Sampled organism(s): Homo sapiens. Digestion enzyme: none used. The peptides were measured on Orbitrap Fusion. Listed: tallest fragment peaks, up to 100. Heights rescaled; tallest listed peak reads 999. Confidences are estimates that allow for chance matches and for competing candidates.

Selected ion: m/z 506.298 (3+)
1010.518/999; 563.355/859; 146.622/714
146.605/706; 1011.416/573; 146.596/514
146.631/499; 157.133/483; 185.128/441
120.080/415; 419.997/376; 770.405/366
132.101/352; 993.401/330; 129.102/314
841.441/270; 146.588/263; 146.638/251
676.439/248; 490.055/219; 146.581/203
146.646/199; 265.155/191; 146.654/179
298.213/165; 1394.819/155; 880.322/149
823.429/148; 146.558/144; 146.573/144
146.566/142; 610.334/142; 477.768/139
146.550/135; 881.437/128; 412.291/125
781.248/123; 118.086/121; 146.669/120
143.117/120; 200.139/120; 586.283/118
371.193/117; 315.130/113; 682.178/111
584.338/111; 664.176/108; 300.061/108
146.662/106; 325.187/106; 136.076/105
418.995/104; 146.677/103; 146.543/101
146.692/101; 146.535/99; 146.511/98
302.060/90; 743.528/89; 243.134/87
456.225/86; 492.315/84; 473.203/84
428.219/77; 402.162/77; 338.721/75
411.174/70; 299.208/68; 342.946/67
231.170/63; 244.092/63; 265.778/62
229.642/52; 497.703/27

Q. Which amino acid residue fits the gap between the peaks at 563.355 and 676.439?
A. Observed difference: 113.084. Matching residue: leucine or isoleucine (L/I). Residue mass: 113.084.

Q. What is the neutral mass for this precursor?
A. From (m/z − 1.00728) × 3 we get 1515.872 Da.

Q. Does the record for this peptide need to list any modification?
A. Modifications to report: none.

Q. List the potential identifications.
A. ALIASAGADALAKVFV, 99%

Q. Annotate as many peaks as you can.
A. 118.086 y1; 120.080 Imm-F; 157.133 a2; 185.128 b2; 244.092 internal GAD; 265.155 y2; 298.213 b3; 299.208 internal AKV; 315.130 internal AGAD; 338.721 y6^2; 371.193 internal ADAL; 412.291 internal LAKV; 492.315 y4; 563.355 y5; 584.338 b7; 610.334 y13^2; 676.439 y6; 770.405 b9; 823.429 b10-18; 841.441 b10

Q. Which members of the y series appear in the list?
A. y1, y2, y4, y5, y6 and y13.

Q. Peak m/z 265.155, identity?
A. Peak at m/z 265.155, assigned y2: the last 2 residues (FV), charge 1+.

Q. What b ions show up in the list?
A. b2, b3, b7, b9 and b10.